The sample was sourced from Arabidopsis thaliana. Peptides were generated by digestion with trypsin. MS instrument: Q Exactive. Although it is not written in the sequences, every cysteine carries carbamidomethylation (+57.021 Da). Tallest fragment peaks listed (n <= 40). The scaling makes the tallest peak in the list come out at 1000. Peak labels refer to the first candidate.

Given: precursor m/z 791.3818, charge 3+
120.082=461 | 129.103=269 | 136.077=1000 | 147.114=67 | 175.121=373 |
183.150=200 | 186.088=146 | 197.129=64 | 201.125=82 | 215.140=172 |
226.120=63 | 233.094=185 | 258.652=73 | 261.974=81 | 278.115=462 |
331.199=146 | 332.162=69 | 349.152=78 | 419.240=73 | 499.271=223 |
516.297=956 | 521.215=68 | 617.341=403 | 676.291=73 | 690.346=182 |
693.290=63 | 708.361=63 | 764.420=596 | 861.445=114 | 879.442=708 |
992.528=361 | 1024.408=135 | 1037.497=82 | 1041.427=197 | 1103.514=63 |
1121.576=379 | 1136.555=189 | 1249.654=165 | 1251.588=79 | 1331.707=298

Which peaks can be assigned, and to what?
120.08: imm(F)
136.08: imm(Y)
175.12: y1
186.09: int. NA
258.65: y4(2+)
278.12: b2
349.15: b3
419.24: y3
499.27: y4-NH3
516.30: y4
521.22: b9(2+)
617.34: y5
764.42: y6
861.45: y7-H2O
879.44: y7
992.53: y8
1024.41: b9-NH3
1041.43: b9
1121.58: y9
1251.59: b11
1331.71: y11

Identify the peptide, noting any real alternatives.
YNANGYDKDPIEIDFTPPFR, probability 0.99

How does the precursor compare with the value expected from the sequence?
A theoretical m/z of 791.3780 puts the error at +4.8 ppm.